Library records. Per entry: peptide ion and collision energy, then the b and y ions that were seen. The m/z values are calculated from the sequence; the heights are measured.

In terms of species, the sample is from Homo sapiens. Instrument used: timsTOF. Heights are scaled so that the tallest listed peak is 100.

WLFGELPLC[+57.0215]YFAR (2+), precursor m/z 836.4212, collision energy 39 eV
300.171 42 b2
393.224 39 y3
447.239 27 b3
504.261 55 b4
556.288 47 y4
633.303 75 b5
716.318 22 y5
746.387 50 b6
829.403 27 y6
926.455 100 y7
1039.539 48 y8
1168.582 26 y9
1225.603 26 y10
1372.672 25 y11
1485.756 32 y12

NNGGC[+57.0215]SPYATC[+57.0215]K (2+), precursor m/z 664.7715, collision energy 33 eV
229.093 26 b2
286.115 27 b3
307.143 44 y2
343.136 22 b4
408.191 51 y3
479.228 55 y4
503.167 45 b5
590.199 48 b6
642.292 62 y5
739.344 100 y6
826.376 50 y7
850.315 29 b8
986.407 34 y8
1043.428 28 y9
1100.450 23 y10
1214.493 46 y11

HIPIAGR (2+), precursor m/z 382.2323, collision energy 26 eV
251.150 13 b2
303.178 15 y3
348.203 16 b3
416.262 10 y4
513.314 100 y5
532.324 8 b5
626.398 21 y6

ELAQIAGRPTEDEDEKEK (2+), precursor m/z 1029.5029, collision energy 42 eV
404.250 100 y3
533.293 45 y4
555.314 26 b5
777.362 27 y6
936.526 24 b9
1166.616 43 b11
1281.643 36 b12

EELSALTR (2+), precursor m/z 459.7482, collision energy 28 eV
259.092 19 b2
276.167 10 y2
389.251 20 y3
459.209 7 b4
460.288 35 y4
547.320 100 y5
660.404 39 y6
789.446 9 y7

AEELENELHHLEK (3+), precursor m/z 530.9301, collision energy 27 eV
276.155 25 y2
330.130 17 b3
389.239 15 y3
510.267 38 y8 2+
526.298 16 y4
574.788 34 y9 2+
631.330 29 y10 2+
663.357 22 y5
695.852 100 y11 2+
722.839 28 b12 2+
760.373 46 y12 2+
776.441 22 y6
815.342 10 b7
905.484 26 y7
1019.527 19 y8

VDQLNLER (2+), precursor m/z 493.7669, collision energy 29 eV
304.162 51 y2
417.246 41 y3
531.289 82 y4
644.373 78 y5
683.372 39 b6
772.431 31 y6
887.458 100 y7

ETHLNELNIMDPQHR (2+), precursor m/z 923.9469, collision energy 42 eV
368.156 95 b3
481.241 58 b4
537.289 67 y4
595.283 68 b5
652.316 60 y5
724.326 45 b6
783.357 45 y6
837.410 100 b7
896.441 74 y7
951.453 87 b8
1010.484 66 y8
1064.537 63 b9
1123.568 44 y9
1195.578 33 b10
1252.610 27 y10
1310.604 53 b11
1366.653 57 y11
1479.737 37 y12

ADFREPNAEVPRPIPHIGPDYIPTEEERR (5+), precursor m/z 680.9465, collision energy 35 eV
331.220 31 y2
334.140 39 b3
458.728 87 y7 2+
460.263 57 y3
490.241 44 b4
565.267 100 b10 2+
589.305 98 y4
596.801 80 y9 2+
619.283 31 b5
654.315 70 y10 2+
691.844 74 b12 2+
702.841 65 y11 2+
716.336 50 b6
731.352 80 y12 2+
787.894 87 y13 2+
796.913 61 b14 2+
819.396 29 y6
830.379 86 b7
845.439 59 b15 2+
856.424 37 y14 2+
901.416 54 b8
913.968 38 b16 2+
916.448 43 y7
961.492 37 y16 2+
1030.459 59 b9
1047.548 44 b19 2+
1129.527 57 b10
1192.596 56 y9